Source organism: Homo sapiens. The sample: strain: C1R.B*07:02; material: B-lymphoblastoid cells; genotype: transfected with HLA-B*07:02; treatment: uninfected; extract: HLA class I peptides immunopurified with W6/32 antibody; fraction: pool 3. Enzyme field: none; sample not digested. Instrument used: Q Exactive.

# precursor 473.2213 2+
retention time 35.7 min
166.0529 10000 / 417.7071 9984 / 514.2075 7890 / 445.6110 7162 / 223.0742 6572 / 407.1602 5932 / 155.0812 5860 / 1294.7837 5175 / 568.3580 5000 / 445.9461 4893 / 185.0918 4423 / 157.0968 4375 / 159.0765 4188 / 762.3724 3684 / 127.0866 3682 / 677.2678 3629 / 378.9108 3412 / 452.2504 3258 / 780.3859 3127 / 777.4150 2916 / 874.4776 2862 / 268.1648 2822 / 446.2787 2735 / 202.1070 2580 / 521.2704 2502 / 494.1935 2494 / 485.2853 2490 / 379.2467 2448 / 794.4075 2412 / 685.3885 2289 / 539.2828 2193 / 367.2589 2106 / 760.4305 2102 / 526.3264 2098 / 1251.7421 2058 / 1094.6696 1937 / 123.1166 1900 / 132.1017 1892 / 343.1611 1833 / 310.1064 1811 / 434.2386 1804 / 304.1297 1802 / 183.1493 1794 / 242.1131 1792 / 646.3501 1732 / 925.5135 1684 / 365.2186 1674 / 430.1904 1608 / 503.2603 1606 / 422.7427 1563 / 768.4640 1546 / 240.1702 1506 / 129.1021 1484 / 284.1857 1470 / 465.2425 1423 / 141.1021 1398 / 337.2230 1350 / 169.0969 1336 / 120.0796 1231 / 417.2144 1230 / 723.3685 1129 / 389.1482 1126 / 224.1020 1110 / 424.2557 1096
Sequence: SPGPLSPSGM(ox)
Probability correct: 99%
Molecular formula: C39H64N10O15S
Calculated monoisotopic mass: 944.4273 Da
Matched intensity: 39%
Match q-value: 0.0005
Species: Homo sapiens
Residues the ladder does not order: S1-P2, P4-L5
Annotation: 157.0968 = a2, 159.0765 = y2-64, 166.0529 = y1, 185.0918 = b2, 223.0742 = y2, 224.1020 = b3-18, 242.1131 = b3, 268.1648 = GPL internal, 310.1064 = y3, 343.1611 = y4-64, 365.2186 = PGPL internal, 389.1482 = y4-18, 407.1602 = y4, 424.2557 = a5, 430.1904 = y5-64, 434.2386 = b5-18, 452.2504 = b5, 494.1935 = y5, 521.2704 = b6-18, 539.2828 = b6, 723.3685 = b8, 762.3724 = b9-18, 780.3859 = b9, 794.4075 = y9-64